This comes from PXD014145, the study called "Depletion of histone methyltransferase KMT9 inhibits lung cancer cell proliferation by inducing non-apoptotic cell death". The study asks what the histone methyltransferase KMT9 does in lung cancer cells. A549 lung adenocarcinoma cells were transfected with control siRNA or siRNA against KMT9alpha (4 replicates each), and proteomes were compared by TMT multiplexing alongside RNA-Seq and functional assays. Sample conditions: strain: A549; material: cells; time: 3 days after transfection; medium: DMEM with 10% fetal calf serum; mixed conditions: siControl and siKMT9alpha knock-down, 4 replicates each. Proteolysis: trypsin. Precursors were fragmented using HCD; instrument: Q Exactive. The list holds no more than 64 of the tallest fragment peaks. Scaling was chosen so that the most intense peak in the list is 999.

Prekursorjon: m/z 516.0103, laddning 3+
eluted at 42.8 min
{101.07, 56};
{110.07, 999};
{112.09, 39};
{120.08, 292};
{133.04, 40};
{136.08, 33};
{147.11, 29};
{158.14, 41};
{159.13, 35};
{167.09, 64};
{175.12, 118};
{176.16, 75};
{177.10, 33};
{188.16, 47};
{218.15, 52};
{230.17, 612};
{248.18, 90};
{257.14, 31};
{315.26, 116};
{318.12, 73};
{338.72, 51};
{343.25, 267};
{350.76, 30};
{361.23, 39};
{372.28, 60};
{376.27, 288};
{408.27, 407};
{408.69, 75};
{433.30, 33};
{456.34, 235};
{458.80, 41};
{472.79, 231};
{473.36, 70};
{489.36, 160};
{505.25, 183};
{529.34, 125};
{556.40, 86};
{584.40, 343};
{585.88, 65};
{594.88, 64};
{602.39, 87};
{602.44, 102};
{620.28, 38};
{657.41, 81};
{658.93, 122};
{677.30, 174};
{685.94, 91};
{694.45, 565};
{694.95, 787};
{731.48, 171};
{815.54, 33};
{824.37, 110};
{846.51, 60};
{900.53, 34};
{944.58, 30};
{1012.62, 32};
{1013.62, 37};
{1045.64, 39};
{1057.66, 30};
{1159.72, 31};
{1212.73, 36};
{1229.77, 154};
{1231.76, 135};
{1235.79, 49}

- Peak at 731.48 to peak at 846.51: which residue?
  For a gap of 115.03, the match is aspartate (D), with residue mass 115.03.

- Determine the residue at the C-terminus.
  K, that is, lysine.

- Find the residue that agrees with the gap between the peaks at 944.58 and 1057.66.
  With a residue mass of 113.08, leucine or isoleucine (L/I) matches the gap of 113.08.

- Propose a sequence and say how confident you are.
  1) [TMT6plex]-LK[TMT6plex]DELLK[TMT6plex] 0.99

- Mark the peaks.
  376.27 -> y1 | 489.36 -> y2 | 602.44 -> y3 | 731.48 -> y4 | 846.51 -> y5 | 602.39 -> y6++ | 343.25 -> b1 | 350.76 -> b2++ | 815.54 -> b3 | 408.27 -> b3++ | 944.58 -> b4 | 472.79 -> b4++ | 1057.66 -> b5 | 529.34 -> b5++ | 585.88 -> b6++ | 315.26 -> a1 | 230.17 -> tag ion

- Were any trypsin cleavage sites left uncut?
  missed=1; after K2.

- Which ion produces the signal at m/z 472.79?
  Peak m/z 472.79 -> b4++: the first 4 residues (LKDE), charge 2+.

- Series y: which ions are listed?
  y1, y2, y3, y4, y5 and y6.